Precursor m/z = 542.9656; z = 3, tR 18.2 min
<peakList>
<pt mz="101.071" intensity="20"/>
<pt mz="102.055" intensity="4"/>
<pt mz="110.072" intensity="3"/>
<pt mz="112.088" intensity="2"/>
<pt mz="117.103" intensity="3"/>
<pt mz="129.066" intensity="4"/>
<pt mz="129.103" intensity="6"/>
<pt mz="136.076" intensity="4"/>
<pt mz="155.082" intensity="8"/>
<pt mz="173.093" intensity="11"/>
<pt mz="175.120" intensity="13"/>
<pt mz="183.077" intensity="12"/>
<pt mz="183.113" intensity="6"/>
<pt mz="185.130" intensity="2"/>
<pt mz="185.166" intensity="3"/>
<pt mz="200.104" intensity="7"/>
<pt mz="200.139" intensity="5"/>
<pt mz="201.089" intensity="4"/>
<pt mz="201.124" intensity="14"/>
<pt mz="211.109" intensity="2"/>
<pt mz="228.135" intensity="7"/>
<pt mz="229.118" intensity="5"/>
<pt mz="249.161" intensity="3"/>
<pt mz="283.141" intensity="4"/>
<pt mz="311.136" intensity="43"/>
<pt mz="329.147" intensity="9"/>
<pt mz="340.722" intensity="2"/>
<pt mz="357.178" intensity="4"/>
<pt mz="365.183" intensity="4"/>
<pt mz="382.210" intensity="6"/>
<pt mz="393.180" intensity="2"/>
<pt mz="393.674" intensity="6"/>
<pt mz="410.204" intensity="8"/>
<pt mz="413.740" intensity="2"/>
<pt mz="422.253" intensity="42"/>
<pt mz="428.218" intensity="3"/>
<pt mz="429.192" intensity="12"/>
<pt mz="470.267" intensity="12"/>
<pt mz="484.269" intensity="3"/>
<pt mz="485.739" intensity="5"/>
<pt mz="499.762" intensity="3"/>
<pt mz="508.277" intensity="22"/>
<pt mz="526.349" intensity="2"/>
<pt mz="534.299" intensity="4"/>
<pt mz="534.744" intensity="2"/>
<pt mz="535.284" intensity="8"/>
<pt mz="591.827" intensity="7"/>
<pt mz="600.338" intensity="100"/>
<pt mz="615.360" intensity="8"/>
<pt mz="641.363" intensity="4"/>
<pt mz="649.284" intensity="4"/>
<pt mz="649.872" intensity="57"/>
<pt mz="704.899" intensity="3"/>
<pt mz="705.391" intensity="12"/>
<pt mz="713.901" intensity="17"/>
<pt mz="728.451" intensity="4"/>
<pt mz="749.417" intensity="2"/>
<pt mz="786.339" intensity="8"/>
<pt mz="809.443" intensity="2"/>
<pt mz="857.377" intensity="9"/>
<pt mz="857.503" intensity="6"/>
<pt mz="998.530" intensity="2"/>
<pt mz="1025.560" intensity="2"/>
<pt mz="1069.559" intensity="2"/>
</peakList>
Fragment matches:
175.120: y_1 +R
340.722: y_5^2+
422.253: y_6^2+ +Y
508.277: y_8^2+ +GD
600.338: y_10^2+ +IA
649.872: y_11^2+ +V
713.901: y_12^2+ +Q
749.417: y_13^2+ +A
201.089: b_2 +EA
329.147: b_3 +Q
428.218: b_4 +V
526.349: y_4-NH3
413.740: y_6-NH3^2+
499.762: y_8-NH3^2+
1069.559: y_9-NH3
535.284: y_9-NH3^2+
591.827: y_10-NH3^2+
641.363: y_11-NH3^2+
704.899: y_12-H2O^2+
705.391: y_12-NH3^2+
183.077: b_2-H2O
311.136: b_3-H2O
410.204: b_4-H2O
102.055: a_1
173.093: a_2
129.066: int(AG)
185.130: int(IA)
200.104: int(AQ)
200.139: int(QV-CO)
228.135: int(QV)
357.178: int(IAGD)
101.071: imm Q
110.072: imm H
112.088: imm R-NH3
136.076: imm Y
Interpretation: EAQVIAGDYHLVRR
Certainty: 99%
Modifications: none | Bond coverage: 8 of 13 | Source protein: Quinate 5-dehydrogenase (SAMN02745219_02477, A0A1M6J0P5) | Precursor neutral mass: 1625.875 Da

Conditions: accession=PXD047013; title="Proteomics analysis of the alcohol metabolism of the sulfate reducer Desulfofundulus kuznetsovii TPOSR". Material from Desulfofundulus sp. TPOSR was analysed. Experimental condition: strain: TPOSR (DSM 110707); genome: GCF_011393055.1; material: cells; treatment: lactate (20 mM) as electron donor; time: mid-exponential phase. The digestion used trypsin. Spectra were acquired by HCD fragmentation; the instrument was Orbitrap Exploris 480.